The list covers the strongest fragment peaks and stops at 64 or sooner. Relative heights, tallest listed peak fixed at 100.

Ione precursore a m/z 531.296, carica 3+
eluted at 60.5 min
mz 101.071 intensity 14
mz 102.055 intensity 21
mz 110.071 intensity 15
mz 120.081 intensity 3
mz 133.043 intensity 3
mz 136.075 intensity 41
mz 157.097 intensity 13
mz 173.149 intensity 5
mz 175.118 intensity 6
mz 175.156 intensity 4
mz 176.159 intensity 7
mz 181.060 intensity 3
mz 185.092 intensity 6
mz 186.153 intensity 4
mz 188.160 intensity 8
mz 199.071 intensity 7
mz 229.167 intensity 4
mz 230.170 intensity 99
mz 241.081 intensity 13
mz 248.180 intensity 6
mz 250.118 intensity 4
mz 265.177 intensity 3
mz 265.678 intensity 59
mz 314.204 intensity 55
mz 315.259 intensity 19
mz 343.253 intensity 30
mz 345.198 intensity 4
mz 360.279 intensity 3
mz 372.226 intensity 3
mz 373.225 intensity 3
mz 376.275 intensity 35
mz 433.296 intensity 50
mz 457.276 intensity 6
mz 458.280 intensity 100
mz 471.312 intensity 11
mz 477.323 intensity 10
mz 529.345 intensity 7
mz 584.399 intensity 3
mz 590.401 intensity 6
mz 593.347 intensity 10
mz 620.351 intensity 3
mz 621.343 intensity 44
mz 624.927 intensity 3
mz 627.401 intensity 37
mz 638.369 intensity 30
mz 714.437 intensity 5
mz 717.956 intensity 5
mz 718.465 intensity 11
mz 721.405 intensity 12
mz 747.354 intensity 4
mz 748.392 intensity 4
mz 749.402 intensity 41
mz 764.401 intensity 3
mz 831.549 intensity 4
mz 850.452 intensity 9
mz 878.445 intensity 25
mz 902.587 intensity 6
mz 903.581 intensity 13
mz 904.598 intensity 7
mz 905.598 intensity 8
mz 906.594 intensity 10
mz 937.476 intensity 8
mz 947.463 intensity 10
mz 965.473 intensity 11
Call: (+229.16)-LDYQESPPGK(+229.16), 99%
Modified residues: a TMT 6/10/11-plex tag on the N-terminus and a TMT 6/10/11-plex tag on K10
Formula: C66[13C]8H116N14[15N]2O22
Calculated monoisotopic mass: 1590.8659 Da
Bonds covered: 9 of 9
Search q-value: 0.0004
Source protein: Inter-alpha-trypsin inhibitor heavy chain H4 (ITIH4, Q3T052)
Species: Bos taurus
Order not shown by the fragments: none
Fragment ions: immonium Q 101.071 | immonium E 102.055 | immonium Y 136.075 | int. SP-CO 157.097 | int. SP 185.092 | cleaved tag 230.170 | y3²⁺ 265.678 | y4²⁺ 314.204 | a1 315.259 | b1 343.253 | y1 376.275 | y2 433.296 | b2 458.280 | a3 593.347 | b3 621.343 | y4 627.401 | y5 714.437 | a4 721.405 | b4 749.402 | a5 850.452 | b5 878.445 | a6 937.476 | b6-H2O 947.463 | b6 965.473

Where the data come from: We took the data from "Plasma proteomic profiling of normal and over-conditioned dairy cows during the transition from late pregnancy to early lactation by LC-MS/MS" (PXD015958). Sample source (organism): Bos taurus. The sample: strain: Holstein; material: blood plasma. The digestion used trypsin. These spectra were measured on Q Exactive Plus.